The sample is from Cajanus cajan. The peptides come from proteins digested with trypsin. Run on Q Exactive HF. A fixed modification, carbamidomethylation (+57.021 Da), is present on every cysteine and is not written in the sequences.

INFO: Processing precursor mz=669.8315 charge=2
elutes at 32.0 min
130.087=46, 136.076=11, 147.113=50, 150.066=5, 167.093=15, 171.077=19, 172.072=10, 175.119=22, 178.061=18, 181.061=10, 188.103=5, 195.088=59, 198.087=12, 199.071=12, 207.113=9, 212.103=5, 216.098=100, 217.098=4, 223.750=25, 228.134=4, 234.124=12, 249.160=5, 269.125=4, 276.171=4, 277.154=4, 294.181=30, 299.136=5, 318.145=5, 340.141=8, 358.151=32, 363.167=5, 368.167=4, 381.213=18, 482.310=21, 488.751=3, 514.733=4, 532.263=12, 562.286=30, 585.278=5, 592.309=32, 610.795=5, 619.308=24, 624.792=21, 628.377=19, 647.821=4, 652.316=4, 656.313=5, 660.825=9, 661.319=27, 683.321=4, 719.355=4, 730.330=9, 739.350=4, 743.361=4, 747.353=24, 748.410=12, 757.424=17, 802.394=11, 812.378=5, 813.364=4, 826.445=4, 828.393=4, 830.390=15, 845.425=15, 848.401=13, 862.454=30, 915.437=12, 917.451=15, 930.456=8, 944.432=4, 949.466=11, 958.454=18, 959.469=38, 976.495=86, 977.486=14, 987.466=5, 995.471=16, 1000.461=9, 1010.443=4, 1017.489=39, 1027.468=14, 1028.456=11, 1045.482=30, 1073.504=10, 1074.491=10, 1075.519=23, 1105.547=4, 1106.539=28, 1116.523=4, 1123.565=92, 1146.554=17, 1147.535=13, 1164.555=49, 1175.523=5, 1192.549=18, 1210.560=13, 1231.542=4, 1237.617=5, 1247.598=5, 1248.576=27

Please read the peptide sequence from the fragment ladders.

The precursor m/z of 669.8315 at charge 2+ translates to a neutral mass of 1337.648 Da.

y-ion series, C-terminus onward, starting at 19.018 (water plus a proton):
y1 147.113: +128.095 = K
y2 294.181: +147.068 = F
y3 381.213: +87.032 = S
y5 592.309: +211.096 = a gap that may be N + P (this step gives no order)
y6 748.410: +156.101 = R
y7 862.454: +114.044 = N
y8 976.495: +114.041 = N
y9 1123.565: +147.070 = F
y10 1237.617: +114.052 = N
From the last y ion up to MH+: 101.04 = T

b ions, from the N-terminus, starting at a proton (1.007):
b2 216.098: +215.091 = a gap that may be N + T, or Q + S (this step gives no order)
b3 363.167: +147.069 = F
b? 747.353: +384.186 = residues left unassigned
b? 958.454: +211.101 = a gap that may be N + P (this step gives no order)
b? 1045.482: +87.028 = S
b? 1192.549: +147.067 = F
Between the last b ion and the whole peptide (MH+ - H2O): 128.10 = K

Result: TNFNNR{211.101}SFK, incomplete where a mass is shown.

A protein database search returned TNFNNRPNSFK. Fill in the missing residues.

PN accounts for the 211.101 gap (calc. 211.096).
Whole peptide: calculated 1337.648 Da, measured 1337.648.

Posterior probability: 0.99
Peak labels:
y1-NH3 130.087
y1 147.113
a2 188.103
b2-H2O 198.087
b2-NH3 199.071
int PN 212.103
b2 216.098
y2-H2O 276.171
y2-NH3 277.154
y2 294.181
int PNS 299.136
b3 363.167
y3 381.213
y8^2 488.751
b9-NH3^2 514.733
int FNNR 532.263
y9^2 562.286
y5 592.309
y10-NH3^2 610.795
y10^2 619.308
precursor-H2O^2 660.825
precursor-NH3^2 661.319
a6 719.355
b6-NH3 730.330
b6 747.353
y6 748.410
y7-NH3 845.425
y7 862.454
a8 930.456
b8 958.454
y8-NH3 959.469
y8 976.495
a9 1017.489
b9-H2O 1027.468
b9-NH3 1028.456
b9 1045.482
y9-H2O 1105.547
y9-NH3 1106.539
y9 1123.565
a10 1164.555
b10-NH3 1175.523
b10 1192.549
y10 1237.617